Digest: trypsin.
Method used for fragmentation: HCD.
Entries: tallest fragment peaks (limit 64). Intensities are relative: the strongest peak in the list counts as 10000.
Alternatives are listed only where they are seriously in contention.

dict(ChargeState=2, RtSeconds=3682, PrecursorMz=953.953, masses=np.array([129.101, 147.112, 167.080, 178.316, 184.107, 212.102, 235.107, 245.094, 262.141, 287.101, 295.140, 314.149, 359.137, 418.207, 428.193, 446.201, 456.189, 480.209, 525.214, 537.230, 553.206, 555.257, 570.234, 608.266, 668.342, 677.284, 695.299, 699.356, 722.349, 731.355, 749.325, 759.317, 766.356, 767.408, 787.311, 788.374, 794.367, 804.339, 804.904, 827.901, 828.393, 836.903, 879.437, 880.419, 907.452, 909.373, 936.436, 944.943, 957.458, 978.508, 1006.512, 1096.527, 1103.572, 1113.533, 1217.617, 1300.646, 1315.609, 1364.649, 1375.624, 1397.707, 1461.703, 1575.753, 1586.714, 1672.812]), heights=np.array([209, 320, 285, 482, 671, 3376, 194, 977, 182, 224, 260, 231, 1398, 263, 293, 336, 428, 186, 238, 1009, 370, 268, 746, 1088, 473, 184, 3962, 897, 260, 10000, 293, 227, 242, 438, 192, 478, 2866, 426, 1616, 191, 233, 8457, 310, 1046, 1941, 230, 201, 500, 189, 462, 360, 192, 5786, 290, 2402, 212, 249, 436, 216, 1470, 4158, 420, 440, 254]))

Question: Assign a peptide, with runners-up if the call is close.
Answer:
  FSPNPM(ox)NPVIVSAGW(diox)DK	90%

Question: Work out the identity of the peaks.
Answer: 731.355 y(13)++ | 836.903 y(15)++ | 1103.572 y(10) | 1461.703 y(13) | 695.299 y(6) | 212.102 int(PN) | 794.367 y(7) | 1217.617 y(11) | 907.452 y(8) | 804.904 y(15)-CH4SO++ | 1397.707 y(13)-CH4SO | 359.137 int(NPM(ox)) | 608.266 y(5) | 880.419 y(16)++ | 537.230 y(4) | 245.094 int(PM(ox)) | 699.356 y(13)-CH4SO++ | 570.234 int(PNPM(ox)N) | 184.107 int(PN-CO) | 944.943 precursor-H2O++ | 788.374 y(14)++ | 668.342 int(PM(ox)NPVI) | 1364.649 y(12) | 456.189 int(PNPM(ox)) | 804.339 b(7) | 1575.753 y(14) | 1006.512 y(9) | 446.201 b(4) | 147.112 y(1) | 428.193 b(4)-H2O | 1113.533 b(10) | 555.257 int(PM(ox)NPV) | 418.207 a(4) | 722.349 y(13)-H2O++ | 1672.812 y(15) | 828.393 y(15)-NH3++ | 314.149 b(3)-H2O | 1300.646 y(12)-CH4SO | 129.101 y(1)-H2O | 235.107 b(2) | 787.311 b(7)-NH3 | 827.901 y(15)-H2O++ | 480.209 y(3) | 677.284 y(6)-H2O | 262.141 y(2)

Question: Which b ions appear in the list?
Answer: b2, b4, b7 and b10.

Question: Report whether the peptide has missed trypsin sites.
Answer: It has none.

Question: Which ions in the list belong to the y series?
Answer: y1, y2, y3, y4, y5, y6, y7, y8, y9, y10, y11, y12, y13, y14, y15 and y16.